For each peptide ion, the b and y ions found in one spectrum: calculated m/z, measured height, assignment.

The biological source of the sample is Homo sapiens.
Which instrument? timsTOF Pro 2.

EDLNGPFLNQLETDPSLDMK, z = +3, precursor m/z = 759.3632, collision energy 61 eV
245.077 | 435 b2
278.153 | 477 y2
393.180 | 355 y3
506.264 | 98 y4
529.225 | 206 b5
593.296 | 304 y5
626.278 | 304 b6
690.349 | 1000 y6
752.372 | 42 y13++
773.346 | 187 b7
805.376 | 262 y7
874.432 | 308 y15++
886.430 | 308 b8
906.424 | 248 y8
1035.466 | 514 y9
1128.532 | 196 b10
1148.550 | 47 y10
1276.609 | 280 y11

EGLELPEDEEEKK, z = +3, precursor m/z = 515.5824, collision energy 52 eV
275.208 | 818 y2
300.155 | 256 b3
404.250 | 312 y3
429.198 | 182 b4
502.233 | 358 y8++
533.293 | 261 y4
662.336 | 483 y5
777.362 | 1000 y6
906.405 | 307 y7
1003.458 | 432 y8
1116.542 | 426 y9

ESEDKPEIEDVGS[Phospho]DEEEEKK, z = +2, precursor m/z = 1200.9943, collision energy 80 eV
217.082 | 259 b2
275.208 | 781 y2
346.124 | 406 b3
404.250 | 362 y3
461.151 | 879 b4
533.293 | 1000 y4
589.246 | 371 b5
662.336 | 179 y5
686.299 | 303 b6
791.378 | 513 y6
815.342 | 706 b7
906.405 | 237 y7
928.426 | 237 b8
1057.468 | 210 b9
1073.403 | 232 y8
1130.425 | 89 y9
1172.495 | 210 b10
1229.493 | 107 y10
1271.564 | 210 b11
1328.585 | 45 b12
1344.520 | 161 y11
1473.563 | 156 y12
1586.647 | 165 y13
1610.610 | 192 b14
1812.742 | 161 y15
1868.696 | 40 b16
1997.738 | 40 b17

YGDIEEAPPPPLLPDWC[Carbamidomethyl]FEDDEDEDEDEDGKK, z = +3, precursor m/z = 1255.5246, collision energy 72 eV
332.229 | 622 y3
336.119 | 757 b3
447.256 | 378 y4
449.203 | 541 b4
576.299 | 412 y5
578.246 | 169 b5
691.326 | 216 y6
707.288 | 541 b6
769.784 | 500 y13++
778.325 | 1000 b7
820.368 | 426 y7
875.378 | 426 b8
907.840 | 351 y15++
935.395 | 344 y8
972.431 | 507 b9
1064.438 | 257 y9
1069.484 | 358 b10
1166.536 | 189 b11
1179.465 | 344 y10
1186.935 | 473 y19++
1243.477 | 439 y20++
1279.620 | 284 b12
1308.507 | 182 y11
1392.705 | 149 b13
1397.071 | 270 y23++
1423.534 | 311 y12
1445.598 | 466 y24++
1494.124 | 547 y25++
1529.643 | 446 y26++
1594.164 | 318 y27++
1814.672 | 182 y15

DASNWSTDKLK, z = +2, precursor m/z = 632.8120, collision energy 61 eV
187.071 | 484 b2
260.197 | 122 y2
274.103 | 135 b3
388.146 | 307 b4
388.292 | 381 y3
503.319 | 378 y4
574.226 | 193 b5
604.366 | 114 y5
691.398 | 1000 y6
877.332 | 130 b8
877.478 | 452 y7
991.521 | 175 y8
1005.427 | 132 b9
1078.553 | 325 y9
1118.511 | 24 b10
1149.590 | 32 y10

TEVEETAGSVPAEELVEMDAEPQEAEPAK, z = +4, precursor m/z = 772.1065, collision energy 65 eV
218.150 | 581 y2
231.098 | 591 b2
258.145 | 807 y5++
315.203 | 624 y3
330.166 | 774 b3
435.222 | 1000 y8++
459.209 | 753 b4
515.282 | 516 y5
644.325 | 785 y6
689.299 | 290 b6
760.336 | 850 b7
772.351 | 688 y14++
772.384 | 312 y7
817.357 | 495 b8
869.436 | 807 y8
998.479 | 118 y9
1003.458 | 376 b10
1069.516 | 237 y10
1184.543 | 613 y11
1315.583 | 699 y12
1444.626 | 548 y13
1914.864 | 108 y17

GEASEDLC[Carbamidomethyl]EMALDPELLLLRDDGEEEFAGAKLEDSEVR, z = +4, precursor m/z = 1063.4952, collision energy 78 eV
175.119 | 510 y1
187.071 | 497 b2
274.187 | 850 y2
345.140 | 438 b4
474.183 | 118 b5
490.262 | 549 y4
587.807 | 405 y11++
589.210 | 307 b6
605.289 | 1000 y5
702.294 | 497 b7
734.332 | 150 y6
790.384 | 464 y14++
847.416 | 59 y7
862.325 | 366 b8
883.416 | 556 y16++
975.511 | 150 y8
991.367 | 294 b9
1103.569 | 307 y10
1122.408 | 327 b10
1174.606 | 222 y11
1193.445 | 190 b11
1321.675 | 268 y12
1415.709 | 307 y25++
1473.222 | 399 y26++
1565.283 | 59 y28++
1630.803 | 268 y29++

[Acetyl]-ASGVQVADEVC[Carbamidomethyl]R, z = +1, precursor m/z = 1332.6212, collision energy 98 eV
258.108 | 571 b3
335.150 | 115 y2
357.177 | 483 b4
434.218 | 203 y3
485.235 | 140 b5
563.261 | 1000 y4
584.304 | 351 b6
655.341 | 135 b7
678.288 | 120 y5
749.325 | 105 y6
770.368 | 86 b8
848.393 | 130 y7
899.411 | 169 b9
1075.520 | 81 y9

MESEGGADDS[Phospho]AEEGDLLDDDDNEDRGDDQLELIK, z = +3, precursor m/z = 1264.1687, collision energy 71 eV
260.197 | 712 y2
261.090 | 206 b2
348.122 | 422 b3
373.281 | 882 y3
429.750 | 101 y7++
477.165 | 154 b4
502.324 | 1000 y4
534.186 | 239 b5
591.208 | 399 b6
593.825 | 359 y10++
615.408 | 415 y5
651.338 | 173 y11++
662.245 | 225 b7
715.860 | 281 y12++
743.466 | 641 y6
772.881 | 359 y13++
777.272 | 278 b8
830.395 | 216 y14++
858.493 | 435 y7
887.908 | 418 y15++
892.299 | 134 b9
945.422 | 219 y16++
973.520 | 72 y8
1002.935 | 297 y17++
1030.542 | 170 y9
1059.297 | 78 b10
1059.477 | 245 y18++
1116.019 | 268 y19++
1130.334 | 39 b11
1173.533 | 209 y20++
1186.643 | 190 y10
1202.043 | 160 y21++
1259.377 | 212 b12
1266.565 | 212 y22++
1301.670 | 82 y11
1331.086 | 121 y23++
1366.604 | 268 y24++
1380.982 | 33 b25++
1388.420 | 114 b13
1430.712 | 118 y12
1445.441 | 147 b14
1450.104 | 157 y25++
1467.007 | 121 b27++
1507.617 | 386 y26++
1524.520 | 137 b28++
1544.755 | 108 y13
1560.468 | 29 b15
1565.131 | 209 y27++
1600.649 | 369 y28++
1629.160 | 114 y29++
1645.091 | 72 b30++
1657.671 | 147 y30++
1659.782 | 177 y14
1673.552 | 91 b16
1709.613 | 177 b31++
1722.192 | 78 y31++
1765.708 | 177 y32++
1766.155 | 183 b32++
1786.636 | 69 b17
1822.697 | 193 b33++
1830.229 | 163 y33++
1901.663 | 157 b18

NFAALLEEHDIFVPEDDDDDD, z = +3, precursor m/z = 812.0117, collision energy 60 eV
249.072 | 778 y2
262.119 | 667 b2
333.156 | 879 b3
404.193 | 417 b4
513.256 | 685 b9++
517.277 | 676 b5
630.361 | 602 b6
759.404 | 722 b7
888.446 | 167 b8
935.275 | 1000 y8
1034.343 | 315 y9
1140.532 | 185 b10
1253.616 | 398 b11
1400.684 | 398 b12
1499.753 | 250 b13
1596.806 | 278 b14

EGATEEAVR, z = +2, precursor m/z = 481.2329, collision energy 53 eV
175.119 | 627 y1
187.071 | 552 b2
274.187 | 620 y2
345.224 | 537 y3
359.156 | 433 b4
474.267 | 776 y4
488.199 | 552 b5
603.310 | 1000 y5
704.357 | 425 y6
775.394 | 239 y7
832.416 | 582 y8

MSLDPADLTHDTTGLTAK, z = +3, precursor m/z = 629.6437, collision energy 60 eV
218.150 | 500 y2
219.080 | 309 b2
319.198 | 416 y3
432.282 | 320 y4
472.246 | 365 y9++
489.303 | 287 y5
522.770 | 483 y10++
544.244 | 287 b5
579.312 | 270 y11++
590.351 | 427 y6
636.825 | 461 y12++
672.344 | 388 y13++
691.398 | 612 y7
720.870 | 444 y14++
778.384 | 455 y15++
806.425 | 1000 y8
943.484 | 337 y9
1044.532 | 259 y10
1157.616 | 51 y11
1272.643 | 303 y12
1297.573 | 157 b12
1343.680 | 236 y13
1555.760 | 202 y15

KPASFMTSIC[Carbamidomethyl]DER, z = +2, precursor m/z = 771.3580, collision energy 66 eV
175.119 | 174 y1
226.155 | 269 b2
297.192 | 281 b3
304.162 | 1000 y2
384.224 | 170 b4
419.188 | 304 y3
531.293 | 277 b5
579.219 | 281 y4
662.333 | 162 b6
692.303 | 324 y5
763.381 | 123 b7
779.335 | 411 y6
850.413 | 150 b8
880.383 | 348 y7
1011.423 | 700 y8
1158.492 | 281 y9
1238.554 | 99 b11
1245.524 | 194 y10
1316.561 | 158 y11
1367.597 | 174 b12
1413.614 | 976 y12